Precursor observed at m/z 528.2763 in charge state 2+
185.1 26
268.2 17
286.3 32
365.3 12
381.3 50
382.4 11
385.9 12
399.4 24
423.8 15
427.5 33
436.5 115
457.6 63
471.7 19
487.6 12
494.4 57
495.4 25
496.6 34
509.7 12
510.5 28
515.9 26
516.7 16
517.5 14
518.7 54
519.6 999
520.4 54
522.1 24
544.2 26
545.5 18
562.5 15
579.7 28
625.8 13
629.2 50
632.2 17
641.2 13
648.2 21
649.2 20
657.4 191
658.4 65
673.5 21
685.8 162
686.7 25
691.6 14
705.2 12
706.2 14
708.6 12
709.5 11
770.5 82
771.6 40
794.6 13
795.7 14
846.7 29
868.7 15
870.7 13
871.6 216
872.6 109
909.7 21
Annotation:
494.4 → y4+
657.4 → y5+ +Y
770.5 → y6+ +I
871.6 → y7+ +T
436.5 → y7++
185.1 → b2+ +AL
286.3 → b3+ +T
399.4 → b4+ +I
909.7 → b8+
381.3 → b4-H2O+
673.5 → b6-H2O+
519.6 → parent-H2O++
382.4 → b4-H2O+ isotope
495.4 → y4+ isotope
658.4 → y5+ isotope
771.6 → y6+ isotope
872.6 → y7+ isotope
Suggested sequence: ALTIYEAM(+15.99)K
Match confidence: 0.99
Elemental formula: C47H78N10O15S | Theoretical neutral mass: 1054.5369 Da | Share of listed intensity explained: 68% | Bond coverage: 5 of 8 | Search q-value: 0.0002 | Precursor neutral mass: 1054.538 Da

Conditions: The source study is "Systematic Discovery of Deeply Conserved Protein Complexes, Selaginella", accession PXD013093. organism=Selaginella moellendorffii. The sample: run type: fraction series; material: green tissue; extract: native protein extract, size exclusion chromatography; fraction: SEC fraction 20. Protease: trypsin. Spectra from Orbitrap Fusion Lumos. The fragment scans are low resolution (about ±0.5 m/z).